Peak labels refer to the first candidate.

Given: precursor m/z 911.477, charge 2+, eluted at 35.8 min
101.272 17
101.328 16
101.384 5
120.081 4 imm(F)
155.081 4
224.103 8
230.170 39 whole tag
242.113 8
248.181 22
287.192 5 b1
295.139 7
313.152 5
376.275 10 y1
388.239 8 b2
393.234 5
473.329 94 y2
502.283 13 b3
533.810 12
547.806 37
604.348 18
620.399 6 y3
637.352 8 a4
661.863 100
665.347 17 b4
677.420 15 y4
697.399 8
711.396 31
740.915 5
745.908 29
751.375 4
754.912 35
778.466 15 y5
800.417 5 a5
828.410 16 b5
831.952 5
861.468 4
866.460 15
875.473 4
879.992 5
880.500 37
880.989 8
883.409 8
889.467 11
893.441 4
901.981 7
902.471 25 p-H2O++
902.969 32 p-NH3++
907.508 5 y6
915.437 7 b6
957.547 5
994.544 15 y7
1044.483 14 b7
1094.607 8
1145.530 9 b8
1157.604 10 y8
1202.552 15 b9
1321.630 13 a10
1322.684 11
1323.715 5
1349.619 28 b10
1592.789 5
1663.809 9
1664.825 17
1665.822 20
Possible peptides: {"(tmt)-GTNYYSETGFPK(tmt)": "high, 99%"}
Matched intensity: 43%
Bonds covered: 11 of 11
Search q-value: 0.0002
Residues the ladder does not order: none

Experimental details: The sample was taken from Rattus norvegicus. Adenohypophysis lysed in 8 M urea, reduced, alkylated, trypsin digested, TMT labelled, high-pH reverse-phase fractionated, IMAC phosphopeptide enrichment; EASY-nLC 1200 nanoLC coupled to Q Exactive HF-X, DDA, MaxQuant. The sample: material: adenohypophysis; multiplexed conditions: negative control and GnRH (gonadorelin) treated. Proteins were subjected to digestion with trypsin. MS2 fragmentation method: HCD.